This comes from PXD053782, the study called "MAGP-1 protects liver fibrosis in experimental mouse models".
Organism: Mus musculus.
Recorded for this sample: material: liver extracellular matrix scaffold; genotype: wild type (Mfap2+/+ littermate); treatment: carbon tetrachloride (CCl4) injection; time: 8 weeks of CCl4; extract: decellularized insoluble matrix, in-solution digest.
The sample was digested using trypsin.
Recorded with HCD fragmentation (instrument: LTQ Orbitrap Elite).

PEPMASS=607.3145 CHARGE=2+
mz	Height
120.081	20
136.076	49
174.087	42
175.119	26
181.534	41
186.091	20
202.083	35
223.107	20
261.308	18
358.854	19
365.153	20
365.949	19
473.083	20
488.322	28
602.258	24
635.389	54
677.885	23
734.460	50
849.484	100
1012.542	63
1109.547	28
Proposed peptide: NSYDVFSLLR (99%)
Mods: none
Chemical formula: C55H84N14O17
Calculated monoisotopic mass: 1212.6139 Da
Explained intensity: 65%
Bond coverage: 6 of 9
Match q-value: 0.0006
Measured neutral mass: 1212.614 Da
Residues whose order the peaks leave open: N1-S2, S7-L9
Ions assigned: 120.081 immonium F | 136.076 immonium Y | 174.087 a2 | 175.119 y1 | 202.083 b2 | 488.322 y4 | 635.389 y5 | 734.460 y6 | 849.484 y7 | 1012.542 y8